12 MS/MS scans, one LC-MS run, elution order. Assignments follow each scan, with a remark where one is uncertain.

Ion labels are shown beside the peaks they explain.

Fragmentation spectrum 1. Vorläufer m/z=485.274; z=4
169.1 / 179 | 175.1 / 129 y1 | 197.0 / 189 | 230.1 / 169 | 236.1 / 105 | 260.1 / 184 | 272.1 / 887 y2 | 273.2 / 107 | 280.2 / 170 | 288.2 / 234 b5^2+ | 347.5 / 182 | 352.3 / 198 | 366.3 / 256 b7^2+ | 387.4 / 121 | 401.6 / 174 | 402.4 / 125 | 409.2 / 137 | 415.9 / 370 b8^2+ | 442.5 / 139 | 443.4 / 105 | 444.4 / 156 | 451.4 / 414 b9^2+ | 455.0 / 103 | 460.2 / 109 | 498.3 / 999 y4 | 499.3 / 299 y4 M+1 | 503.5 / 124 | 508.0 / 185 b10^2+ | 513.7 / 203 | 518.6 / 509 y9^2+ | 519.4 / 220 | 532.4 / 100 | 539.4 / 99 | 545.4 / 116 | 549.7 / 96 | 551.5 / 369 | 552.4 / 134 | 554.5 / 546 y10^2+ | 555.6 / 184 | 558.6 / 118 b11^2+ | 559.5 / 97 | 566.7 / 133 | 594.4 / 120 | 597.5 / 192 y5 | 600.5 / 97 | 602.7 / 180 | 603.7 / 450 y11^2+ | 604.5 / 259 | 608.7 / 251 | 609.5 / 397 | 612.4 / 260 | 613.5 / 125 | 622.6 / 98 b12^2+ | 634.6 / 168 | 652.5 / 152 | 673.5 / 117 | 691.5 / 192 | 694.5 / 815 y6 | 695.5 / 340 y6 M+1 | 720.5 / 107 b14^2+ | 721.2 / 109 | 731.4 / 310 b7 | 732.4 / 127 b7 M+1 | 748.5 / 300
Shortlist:
1. VNHHSGVVALTKPVPEPR as its M+1 isotope 99%
PTMs: none | Intensity explained: 50% | Cleavages seen: 11 of 17 | Precursor neutral mass: 1937.067 Da (M+1 peak)

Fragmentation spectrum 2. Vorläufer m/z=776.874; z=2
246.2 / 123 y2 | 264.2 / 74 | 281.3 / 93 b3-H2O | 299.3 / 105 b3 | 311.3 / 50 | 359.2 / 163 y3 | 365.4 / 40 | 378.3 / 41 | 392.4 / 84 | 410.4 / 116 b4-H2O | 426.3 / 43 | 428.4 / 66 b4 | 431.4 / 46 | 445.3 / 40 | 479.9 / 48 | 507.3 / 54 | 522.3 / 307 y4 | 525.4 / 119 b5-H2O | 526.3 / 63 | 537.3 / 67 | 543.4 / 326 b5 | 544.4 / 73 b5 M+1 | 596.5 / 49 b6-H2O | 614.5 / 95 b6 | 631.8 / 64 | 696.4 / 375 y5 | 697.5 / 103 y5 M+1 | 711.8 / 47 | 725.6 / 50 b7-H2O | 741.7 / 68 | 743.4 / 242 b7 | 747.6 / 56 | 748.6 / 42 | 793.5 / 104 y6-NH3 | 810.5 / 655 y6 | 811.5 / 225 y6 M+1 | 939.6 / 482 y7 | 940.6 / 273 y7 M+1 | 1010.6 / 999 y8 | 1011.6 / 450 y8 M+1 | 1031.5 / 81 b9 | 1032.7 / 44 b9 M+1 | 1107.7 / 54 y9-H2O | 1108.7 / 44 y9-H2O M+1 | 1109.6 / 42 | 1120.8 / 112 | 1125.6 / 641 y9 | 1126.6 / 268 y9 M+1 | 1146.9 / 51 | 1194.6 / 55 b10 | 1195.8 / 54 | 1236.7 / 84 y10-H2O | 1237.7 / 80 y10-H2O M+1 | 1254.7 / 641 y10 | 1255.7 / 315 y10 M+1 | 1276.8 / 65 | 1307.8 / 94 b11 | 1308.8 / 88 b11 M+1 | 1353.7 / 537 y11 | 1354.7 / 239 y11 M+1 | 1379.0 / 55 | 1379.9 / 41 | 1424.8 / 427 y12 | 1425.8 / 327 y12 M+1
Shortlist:
1. KAVEDAENC[Propionamide]YLAR 90%
PTMs: propionamide on C9 | Intensity explained: 88% | Cleavages seen: 11 of 12 | Precursor neutral mass: 1551.733 Da

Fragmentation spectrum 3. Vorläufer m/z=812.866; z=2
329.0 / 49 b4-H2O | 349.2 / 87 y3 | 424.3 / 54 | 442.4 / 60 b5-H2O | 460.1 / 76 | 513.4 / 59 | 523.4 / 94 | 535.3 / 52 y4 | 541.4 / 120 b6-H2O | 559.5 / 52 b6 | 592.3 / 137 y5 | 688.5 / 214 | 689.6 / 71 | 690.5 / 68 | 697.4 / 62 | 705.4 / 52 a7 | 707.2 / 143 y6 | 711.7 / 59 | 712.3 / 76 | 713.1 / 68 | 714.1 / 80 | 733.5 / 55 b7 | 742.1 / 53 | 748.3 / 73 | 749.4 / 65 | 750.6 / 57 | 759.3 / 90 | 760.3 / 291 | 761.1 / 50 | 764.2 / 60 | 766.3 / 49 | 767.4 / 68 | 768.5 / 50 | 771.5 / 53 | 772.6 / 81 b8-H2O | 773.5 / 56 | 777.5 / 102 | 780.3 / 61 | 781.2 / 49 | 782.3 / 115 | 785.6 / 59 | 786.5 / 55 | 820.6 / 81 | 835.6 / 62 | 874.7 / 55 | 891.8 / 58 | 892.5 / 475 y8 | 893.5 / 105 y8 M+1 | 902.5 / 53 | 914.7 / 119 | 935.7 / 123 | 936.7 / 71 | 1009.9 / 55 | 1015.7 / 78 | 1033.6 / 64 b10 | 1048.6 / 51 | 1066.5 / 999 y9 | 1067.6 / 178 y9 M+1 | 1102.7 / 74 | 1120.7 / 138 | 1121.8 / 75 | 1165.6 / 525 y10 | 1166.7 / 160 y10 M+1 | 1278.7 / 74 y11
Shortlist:
1. TTGSIVC[Propionamide]GQDGWSDK 90%
PTMs: propionamide on C7 | Intensity explained: 50% | Cleavages seen: 8 of 14 | Precursor neutral mass: 1623.717 Da

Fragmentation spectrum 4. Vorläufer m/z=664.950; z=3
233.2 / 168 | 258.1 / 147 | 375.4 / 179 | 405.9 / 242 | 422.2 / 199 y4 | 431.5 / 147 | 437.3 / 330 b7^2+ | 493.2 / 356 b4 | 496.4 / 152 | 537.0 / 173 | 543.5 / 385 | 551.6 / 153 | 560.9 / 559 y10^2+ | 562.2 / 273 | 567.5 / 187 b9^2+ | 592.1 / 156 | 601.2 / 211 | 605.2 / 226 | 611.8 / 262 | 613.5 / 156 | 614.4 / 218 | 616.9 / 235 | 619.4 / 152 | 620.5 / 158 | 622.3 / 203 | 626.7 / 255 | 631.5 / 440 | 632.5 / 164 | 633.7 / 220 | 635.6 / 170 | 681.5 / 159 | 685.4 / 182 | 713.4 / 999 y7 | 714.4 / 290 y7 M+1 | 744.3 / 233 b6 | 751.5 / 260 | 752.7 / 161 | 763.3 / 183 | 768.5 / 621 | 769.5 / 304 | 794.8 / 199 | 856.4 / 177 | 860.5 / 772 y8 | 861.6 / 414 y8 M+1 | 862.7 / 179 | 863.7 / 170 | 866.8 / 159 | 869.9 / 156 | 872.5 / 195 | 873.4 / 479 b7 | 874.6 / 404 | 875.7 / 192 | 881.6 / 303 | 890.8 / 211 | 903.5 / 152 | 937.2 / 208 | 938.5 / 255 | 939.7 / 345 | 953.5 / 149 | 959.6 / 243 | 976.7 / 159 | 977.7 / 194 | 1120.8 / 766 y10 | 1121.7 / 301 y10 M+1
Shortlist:
1. C[Propionamide]AC[Carbamidomethyl]SNHEPYFGYAGAFK 75%
Precursor neutral mass: 1991.828 Da

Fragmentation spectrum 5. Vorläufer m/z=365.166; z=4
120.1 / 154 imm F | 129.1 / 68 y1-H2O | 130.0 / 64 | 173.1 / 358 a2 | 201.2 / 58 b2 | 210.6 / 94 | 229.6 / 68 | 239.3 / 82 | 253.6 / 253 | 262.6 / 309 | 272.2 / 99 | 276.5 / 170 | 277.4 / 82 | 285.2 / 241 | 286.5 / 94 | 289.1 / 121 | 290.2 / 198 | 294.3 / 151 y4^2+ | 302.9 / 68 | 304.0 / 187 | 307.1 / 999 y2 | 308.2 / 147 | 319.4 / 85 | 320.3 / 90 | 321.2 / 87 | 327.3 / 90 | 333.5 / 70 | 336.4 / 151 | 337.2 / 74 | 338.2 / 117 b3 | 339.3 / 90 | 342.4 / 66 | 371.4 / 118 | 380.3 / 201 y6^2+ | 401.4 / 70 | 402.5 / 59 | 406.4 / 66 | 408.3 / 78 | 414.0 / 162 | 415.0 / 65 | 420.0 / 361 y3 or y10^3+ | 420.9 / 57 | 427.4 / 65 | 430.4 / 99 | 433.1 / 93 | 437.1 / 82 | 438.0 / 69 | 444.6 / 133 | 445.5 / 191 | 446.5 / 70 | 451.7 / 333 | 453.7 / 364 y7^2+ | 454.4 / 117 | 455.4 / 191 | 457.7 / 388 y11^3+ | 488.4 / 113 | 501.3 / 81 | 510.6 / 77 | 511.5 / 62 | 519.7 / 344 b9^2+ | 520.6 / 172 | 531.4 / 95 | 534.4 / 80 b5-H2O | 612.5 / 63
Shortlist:
1. SLHTLFGDELC[Carbamidomethyl]K plus a calcium ion in place of two protons (+37.947 Da), site not determined 90%
Precursor neutral mass: 1456.635 Da

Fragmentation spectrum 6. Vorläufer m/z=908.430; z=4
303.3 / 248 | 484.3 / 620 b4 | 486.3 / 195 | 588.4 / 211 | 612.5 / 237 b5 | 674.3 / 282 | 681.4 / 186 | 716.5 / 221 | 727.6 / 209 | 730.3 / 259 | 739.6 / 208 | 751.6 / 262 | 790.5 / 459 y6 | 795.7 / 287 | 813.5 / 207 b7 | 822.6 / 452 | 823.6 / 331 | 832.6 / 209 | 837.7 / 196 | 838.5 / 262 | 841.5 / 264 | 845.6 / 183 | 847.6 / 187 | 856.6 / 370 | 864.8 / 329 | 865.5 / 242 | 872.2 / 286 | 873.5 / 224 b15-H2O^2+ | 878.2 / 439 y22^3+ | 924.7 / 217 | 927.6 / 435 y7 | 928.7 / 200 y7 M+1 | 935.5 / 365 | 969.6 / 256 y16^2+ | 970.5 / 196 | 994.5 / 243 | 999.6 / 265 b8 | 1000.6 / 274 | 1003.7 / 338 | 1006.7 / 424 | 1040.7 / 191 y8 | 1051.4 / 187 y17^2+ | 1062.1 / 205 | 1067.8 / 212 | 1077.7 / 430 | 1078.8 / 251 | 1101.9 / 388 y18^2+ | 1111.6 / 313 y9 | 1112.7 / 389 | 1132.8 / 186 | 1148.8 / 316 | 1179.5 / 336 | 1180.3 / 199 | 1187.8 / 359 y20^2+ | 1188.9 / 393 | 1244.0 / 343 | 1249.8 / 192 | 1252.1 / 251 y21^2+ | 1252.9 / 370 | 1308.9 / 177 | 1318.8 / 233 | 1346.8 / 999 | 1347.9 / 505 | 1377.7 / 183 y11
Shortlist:
1. LRVDKNSWQEGDTYAC[Carbamidomethyl]VVMHEALHNHYTQK as its M+1 isotope 45%
2. LRVDKN[Deamidated]SWQEGDTYAC[Carbamidomethyl]VVMHEALHNHYTQK 25%
3. LRVDKNSWQ[Deamidated]EGDTYAC[Carbamidomethyl]VVMHEALHNHYTQK 10%
Precursor neutral mass: 3629.691 Da (M+1 peak)

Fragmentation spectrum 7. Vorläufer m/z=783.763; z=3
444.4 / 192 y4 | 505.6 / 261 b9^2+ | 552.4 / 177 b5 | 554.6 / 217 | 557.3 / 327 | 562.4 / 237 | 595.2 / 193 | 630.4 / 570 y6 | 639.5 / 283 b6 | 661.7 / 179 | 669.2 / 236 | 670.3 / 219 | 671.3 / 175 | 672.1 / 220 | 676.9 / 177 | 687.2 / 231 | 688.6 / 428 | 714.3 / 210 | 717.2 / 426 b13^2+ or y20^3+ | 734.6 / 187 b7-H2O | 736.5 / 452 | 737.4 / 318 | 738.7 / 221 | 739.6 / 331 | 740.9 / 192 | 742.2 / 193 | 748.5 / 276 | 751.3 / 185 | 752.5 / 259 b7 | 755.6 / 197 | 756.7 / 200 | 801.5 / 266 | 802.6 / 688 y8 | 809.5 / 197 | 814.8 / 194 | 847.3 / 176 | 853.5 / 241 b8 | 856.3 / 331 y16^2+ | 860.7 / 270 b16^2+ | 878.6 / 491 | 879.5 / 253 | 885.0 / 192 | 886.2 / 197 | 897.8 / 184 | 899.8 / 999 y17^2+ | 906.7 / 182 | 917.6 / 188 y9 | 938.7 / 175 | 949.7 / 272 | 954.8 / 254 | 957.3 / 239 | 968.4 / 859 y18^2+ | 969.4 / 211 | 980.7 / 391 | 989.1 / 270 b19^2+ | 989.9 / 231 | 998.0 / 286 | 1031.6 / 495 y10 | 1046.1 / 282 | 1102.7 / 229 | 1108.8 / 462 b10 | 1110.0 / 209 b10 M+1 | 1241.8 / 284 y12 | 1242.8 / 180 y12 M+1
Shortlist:
1. ISLTHSLTRVPINDGN[Deamidated]GEAILK 95%
PTMs: deamidation on N16 | Intensity explained: 43% | Cleavages seen: 13 of 21 | Precursor neutral mass: 2348.267 Da

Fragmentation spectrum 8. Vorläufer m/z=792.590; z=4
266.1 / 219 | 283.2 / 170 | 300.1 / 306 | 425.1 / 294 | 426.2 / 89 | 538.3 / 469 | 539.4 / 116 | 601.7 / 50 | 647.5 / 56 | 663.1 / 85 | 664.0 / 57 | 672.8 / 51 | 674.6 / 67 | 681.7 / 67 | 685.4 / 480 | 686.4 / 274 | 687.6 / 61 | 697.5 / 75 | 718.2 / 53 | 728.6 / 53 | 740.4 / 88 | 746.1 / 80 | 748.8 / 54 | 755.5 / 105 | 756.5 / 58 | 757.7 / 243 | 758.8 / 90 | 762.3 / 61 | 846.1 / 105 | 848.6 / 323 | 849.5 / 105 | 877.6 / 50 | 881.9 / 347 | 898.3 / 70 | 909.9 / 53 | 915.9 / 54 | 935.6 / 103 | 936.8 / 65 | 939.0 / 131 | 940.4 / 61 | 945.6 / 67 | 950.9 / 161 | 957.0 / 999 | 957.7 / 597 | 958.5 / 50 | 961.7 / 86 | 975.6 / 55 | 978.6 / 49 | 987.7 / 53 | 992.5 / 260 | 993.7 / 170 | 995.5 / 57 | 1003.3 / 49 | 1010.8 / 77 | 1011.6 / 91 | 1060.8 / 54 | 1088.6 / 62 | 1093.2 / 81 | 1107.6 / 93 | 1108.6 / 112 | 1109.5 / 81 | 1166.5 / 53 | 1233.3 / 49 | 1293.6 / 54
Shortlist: unknown
Precursor neutral mass: 3166.331 Da

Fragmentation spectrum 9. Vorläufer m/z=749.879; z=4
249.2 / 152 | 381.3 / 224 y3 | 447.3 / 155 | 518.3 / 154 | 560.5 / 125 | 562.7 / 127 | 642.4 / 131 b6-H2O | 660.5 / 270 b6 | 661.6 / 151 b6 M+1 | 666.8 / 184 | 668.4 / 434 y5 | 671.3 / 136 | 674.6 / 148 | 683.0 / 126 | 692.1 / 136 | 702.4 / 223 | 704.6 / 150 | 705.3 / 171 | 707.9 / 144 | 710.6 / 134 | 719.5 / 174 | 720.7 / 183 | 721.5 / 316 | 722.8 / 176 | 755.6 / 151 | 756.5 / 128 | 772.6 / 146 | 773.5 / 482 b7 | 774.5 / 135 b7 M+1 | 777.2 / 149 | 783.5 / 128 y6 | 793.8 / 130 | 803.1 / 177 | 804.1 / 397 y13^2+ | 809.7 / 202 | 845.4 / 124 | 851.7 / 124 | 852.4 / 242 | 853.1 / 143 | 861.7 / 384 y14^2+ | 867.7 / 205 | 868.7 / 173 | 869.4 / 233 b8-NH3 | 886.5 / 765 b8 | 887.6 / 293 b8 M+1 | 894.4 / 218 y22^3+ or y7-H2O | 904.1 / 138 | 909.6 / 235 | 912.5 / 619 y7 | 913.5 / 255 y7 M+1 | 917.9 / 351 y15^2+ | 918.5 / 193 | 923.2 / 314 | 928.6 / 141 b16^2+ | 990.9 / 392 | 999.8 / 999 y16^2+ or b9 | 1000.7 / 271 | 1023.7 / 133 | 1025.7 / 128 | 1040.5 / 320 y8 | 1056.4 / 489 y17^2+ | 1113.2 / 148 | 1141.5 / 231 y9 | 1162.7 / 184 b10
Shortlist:
1. DSNKNTLIIYLDKISHTQEDC[Propionamide]LSFK 70%
Precursor neutral mass: 2995.487 Da

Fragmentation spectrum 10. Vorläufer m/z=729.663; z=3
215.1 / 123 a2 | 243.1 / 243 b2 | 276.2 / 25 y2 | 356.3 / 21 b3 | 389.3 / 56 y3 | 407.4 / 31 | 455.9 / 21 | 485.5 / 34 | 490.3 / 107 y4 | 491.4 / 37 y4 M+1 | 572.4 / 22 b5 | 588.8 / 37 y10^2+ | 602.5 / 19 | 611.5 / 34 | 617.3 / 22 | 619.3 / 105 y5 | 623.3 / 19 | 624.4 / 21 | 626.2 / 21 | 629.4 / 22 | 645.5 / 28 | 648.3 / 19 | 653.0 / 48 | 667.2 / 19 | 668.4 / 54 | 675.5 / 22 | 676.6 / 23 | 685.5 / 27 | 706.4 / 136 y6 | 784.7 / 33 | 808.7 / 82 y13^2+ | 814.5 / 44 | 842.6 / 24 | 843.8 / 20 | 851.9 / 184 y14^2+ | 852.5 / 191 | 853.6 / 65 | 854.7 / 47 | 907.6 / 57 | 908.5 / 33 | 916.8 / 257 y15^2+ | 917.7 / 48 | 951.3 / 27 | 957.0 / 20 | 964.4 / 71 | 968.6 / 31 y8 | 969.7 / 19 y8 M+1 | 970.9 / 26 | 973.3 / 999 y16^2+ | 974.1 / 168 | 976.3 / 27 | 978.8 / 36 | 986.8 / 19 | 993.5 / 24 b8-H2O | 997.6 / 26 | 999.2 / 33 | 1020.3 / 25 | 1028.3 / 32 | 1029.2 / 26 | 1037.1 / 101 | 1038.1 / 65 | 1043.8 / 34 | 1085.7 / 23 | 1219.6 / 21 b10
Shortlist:
1. IEIESFYEGEDFSETLTR with a sodium ion in place of a proton (+21.982 Da); the site is not settled 90%
Precursor neutral mass: 2185.967 Da

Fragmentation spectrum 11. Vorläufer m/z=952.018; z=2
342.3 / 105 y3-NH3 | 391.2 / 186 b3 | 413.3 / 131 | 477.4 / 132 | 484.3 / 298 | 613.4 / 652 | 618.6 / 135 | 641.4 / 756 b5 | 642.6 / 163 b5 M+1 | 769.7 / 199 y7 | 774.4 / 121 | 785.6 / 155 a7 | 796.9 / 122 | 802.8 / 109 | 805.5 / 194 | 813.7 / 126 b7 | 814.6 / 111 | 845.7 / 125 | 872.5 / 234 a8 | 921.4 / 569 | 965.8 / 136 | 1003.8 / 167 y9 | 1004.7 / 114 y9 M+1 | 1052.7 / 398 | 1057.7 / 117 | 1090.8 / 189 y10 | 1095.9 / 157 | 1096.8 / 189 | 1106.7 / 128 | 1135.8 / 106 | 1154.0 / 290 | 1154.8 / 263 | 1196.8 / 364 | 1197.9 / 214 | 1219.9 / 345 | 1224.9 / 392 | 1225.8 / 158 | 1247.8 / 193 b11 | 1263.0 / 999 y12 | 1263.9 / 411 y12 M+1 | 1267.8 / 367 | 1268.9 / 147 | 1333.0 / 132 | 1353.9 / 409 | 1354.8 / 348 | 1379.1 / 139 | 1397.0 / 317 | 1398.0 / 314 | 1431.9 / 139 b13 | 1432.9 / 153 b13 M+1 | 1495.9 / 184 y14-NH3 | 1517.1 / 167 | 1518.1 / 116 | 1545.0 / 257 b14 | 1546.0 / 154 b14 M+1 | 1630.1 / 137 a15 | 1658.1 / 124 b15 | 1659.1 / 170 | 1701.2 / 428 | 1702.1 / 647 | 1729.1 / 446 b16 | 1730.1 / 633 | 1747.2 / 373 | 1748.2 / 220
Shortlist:
1. LYNVEATSYALLALLAR with a sodium ion in place of a proton (+21.982 Da) (unlocalised) 90%
Precursor neutral mass: 1902.021 Da

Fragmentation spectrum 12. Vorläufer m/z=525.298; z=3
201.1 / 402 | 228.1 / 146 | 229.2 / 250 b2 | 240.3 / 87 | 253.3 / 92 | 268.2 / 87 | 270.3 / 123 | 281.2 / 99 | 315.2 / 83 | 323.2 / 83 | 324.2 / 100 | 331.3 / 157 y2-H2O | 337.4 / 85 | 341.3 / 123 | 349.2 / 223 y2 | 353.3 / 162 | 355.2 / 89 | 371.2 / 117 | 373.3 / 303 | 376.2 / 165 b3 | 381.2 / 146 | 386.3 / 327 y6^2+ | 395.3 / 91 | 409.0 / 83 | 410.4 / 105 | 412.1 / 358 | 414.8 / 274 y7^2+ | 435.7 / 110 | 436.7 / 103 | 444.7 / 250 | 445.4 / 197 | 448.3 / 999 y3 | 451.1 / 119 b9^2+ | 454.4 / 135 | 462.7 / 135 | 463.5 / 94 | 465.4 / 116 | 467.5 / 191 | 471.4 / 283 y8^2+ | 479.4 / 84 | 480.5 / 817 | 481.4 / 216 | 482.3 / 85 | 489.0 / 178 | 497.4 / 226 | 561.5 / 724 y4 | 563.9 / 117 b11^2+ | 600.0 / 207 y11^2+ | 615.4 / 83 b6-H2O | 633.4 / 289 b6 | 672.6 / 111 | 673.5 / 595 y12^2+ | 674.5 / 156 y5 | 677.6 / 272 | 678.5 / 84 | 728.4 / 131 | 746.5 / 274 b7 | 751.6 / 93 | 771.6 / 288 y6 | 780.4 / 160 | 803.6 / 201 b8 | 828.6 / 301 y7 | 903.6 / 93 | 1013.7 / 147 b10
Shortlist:
1. DLFSGLIGPLIVC[Propionamide]R 75%
Precursor neutral mass: 1572.872 Da

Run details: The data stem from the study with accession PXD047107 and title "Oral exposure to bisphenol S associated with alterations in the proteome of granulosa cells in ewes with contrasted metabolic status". Organism: Ovis aries. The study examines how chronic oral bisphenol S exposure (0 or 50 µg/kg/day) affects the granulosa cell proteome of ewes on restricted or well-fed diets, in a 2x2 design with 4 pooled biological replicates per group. The sample: strain: Ile-de-France; material: granulosa cells from preovulatory follicles; fraction: gel band 1. Enzymatic digestion was performed using trypsin. Measurements were performed with LTQ Orbitrap Velos as the instrument. MS2 resolution: low (0.5 m/z tolerance).